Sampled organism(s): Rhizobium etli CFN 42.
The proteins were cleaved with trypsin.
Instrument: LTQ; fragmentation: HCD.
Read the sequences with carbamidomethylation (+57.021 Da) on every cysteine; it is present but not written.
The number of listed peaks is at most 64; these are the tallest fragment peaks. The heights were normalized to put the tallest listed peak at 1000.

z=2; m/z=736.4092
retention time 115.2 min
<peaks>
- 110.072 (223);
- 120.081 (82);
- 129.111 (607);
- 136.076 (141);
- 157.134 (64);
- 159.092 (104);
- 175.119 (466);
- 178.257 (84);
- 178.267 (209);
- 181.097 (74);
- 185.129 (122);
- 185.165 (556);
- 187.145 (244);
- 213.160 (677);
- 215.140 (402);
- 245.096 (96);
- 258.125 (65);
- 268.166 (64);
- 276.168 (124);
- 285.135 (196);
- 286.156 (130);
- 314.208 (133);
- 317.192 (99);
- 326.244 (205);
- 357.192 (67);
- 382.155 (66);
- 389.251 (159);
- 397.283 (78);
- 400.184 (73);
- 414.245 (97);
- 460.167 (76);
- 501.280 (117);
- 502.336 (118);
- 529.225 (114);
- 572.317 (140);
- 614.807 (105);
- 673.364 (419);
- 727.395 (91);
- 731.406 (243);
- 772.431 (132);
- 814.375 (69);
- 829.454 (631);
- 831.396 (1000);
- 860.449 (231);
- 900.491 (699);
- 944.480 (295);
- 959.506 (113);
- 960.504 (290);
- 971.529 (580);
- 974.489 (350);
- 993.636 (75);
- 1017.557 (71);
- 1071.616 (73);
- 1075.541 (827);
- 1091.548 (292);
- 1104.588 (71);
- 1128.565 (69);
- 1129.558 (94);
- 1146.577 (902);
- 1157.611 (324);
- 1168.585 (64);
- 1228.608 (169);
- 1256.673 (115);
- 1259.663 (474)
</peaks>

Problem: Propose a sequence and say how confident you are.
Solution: LVIATNENDILTR [confident]

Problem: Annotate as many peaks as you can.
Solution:
175.119  y1
185.165  a2
213.160  b2
276.168  y2
326.244  b3
389.251  y3
397.283  b4
502.336  y4
731.406  y6
860.449  y7
974.489  y8
1075.541  y9
1128.565  y10-H2O
1129.558  y10-NH3
1146.577  y10
1259.663  y11
Looks chimeric with: TIVWAAGVTASPAAR (2+, m/z 735.91): b2 215.140, b3 314.208, y3 317.192, y4 414.245, y5 501.280, y6 572.317, y7 673.364, y8 772.431, y9 829.454, y10 900.491, y11 971.529, y12 1157.611, y13 1256.673